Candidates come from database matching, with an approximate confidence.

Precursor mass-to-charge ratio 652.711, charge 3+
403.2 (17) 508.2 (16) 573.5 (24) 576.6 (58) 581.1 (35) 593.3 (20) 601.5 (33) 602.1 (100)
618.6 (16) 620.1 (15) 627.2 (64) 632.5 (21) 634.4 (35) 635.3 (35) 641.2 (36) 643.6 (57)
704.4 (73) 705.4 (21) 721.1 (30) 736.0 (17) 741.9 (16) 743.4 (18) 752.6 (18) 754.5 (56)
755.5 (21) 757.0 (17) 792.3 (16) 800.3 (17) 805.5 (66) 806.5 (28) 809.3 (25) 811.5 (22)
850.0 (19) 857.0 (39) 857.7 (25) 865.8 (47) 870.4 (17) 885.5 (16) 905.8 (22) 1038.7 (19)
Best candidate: LLLITDAAINITPDLMTK, probable, 90%
Mods: none
Calculated mass: 1955.1013 Da
Cleavages seen: 8 of 17
Protein match: Phosphate acetyltransferase (BAE27_13435, A0A1E7YSK6)
Protein's organism: Acidithiobacillus caldus
Neutral mass: 1955.111 Da
Explained peaks:
403.2 (17)[y7++] 508.2 (16)[none] 573.5 (24)[y10++] 576.6 (58)[b11++] 581.1 (35)[none] 593.3 (20)[none] 601.5 (33)[none] 602.1 (100)[none]
618.6 (16)[none] 620.1 (15)[none] 627.2 (64)[b12++] 632.5 (21)[none] 634.4 (35)[none] 635.3 (35)[none] 641.2 (36)[none] 643.6 (57)[none]
704.4 (73)[y6] 705.4 (21)[y6 isotope] 721.1 (30)[none] 736.0 (17)[none] 741.9 (16)[none] 743.4 (18)[none] 752.6 (18)[y14++] 754.5 (56)[none]
755.5 (21)[none] 757.0 (17)[none] 792.3 (16)[none] 800.3 (17)[none] 805.5 (66)[y7] 806.5 (28)[y7 isotope] 809.3 (25)[y15++] 811.5 (22)[b8]
850.0 (19)[none] 857.0 (39)[none] 857.7 (25)[none] 865.8 (47)[y16++] 870.4 (17)[none] 885.5 (16)[none] 905.8 (22)[b17++] 1038.7 (19)[b10]

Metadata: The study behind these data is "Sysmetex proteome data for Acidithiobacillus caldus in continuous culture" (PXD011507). The sample was sourced from Acidithiobacillus caldus. Conditions of this sample: strain: DSM 8584; genome: GCF_000175575.2; setting: axenic continuous culture, 38 °C; medium: Mackintosh basal salt medium with 5 mM potassium tetrathionate, pH 2.0. Digestion enzyme: trypsin. Note that the data were acquired on LTQ Orbitrap Elite with CID fragmentation. Fragment tolerance: 0.5 m/z.